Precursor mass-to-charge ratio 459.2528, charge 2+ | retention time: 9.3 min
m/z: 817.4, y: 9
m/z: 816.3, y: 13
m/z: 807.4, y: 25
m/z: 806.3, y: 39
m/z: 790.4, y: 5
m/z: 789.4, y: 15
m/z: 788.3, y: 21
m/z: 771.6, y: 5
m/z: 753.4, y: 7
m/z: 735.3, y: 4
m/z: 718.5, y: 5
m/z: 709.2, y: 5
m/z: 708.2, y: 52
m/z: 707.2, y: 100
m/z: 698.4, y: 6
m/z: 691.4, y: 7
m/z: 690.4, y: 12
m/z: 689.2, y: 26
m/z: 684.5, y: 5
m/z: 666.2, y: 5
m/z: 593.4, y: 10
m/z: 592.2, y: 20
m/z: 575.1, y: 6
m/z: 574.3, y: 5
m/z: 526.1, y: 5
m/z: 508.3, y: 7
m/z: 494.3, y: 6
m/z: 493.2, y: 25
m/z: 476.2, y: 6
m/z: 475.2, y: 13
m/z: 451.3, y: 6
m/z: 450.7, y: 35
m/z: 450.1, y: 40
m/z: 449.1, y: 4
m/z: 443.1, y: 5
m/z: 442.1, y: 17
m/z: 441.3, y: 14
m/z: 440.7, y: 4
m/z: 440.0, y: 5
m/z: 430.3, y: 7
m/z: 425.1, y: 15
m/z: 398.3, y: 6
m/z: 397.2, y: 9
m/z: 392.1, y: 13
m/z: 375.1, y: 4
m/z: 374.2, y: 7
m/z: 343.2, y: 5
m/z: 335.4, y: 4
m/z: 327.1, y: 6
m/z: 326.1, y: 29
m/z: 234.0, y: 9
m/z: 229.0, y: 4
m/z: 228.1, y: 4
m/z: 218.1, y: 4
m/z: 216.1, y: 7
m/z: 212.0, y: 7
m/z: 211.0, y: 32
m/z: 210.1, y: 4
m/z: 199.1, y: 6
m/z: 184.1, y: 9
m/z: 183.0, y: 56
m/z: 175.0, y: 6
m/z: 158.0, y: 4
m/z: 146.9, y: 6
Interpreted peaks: 228.1 b2, 343.2 b3, 430.3 b4, 771.6 b7, 210.1 b2-18, 211.0 b2-17, 326.1 b3-17, 753.4 b7-18, 450.1 prec-18^2+
Call: LNDSLDIK (high)
Modified residues: none; Matched intensity: 15%; Bond coverage: 4 of 7; From protein: Uncharacterized fimbrial-like protein YraK (yraK, P43319); Location: 100-107; Protein's organism: Escherichia coli; Measured neutral mass: 916.491 Da; Residues whose order the peaks leave open: L1-N2, L5-I7

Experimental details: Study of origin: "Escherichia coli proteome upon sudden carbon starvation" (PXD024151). The analysed material came from Escherichia coli. Sample details: material: cells. Peptides were generated by digestion with trypsin. Tandem mass spectra were obtained on LTQ Orbitrap Elite by means of CID fragmentation. Fragment tolerance: 0.5 m/z.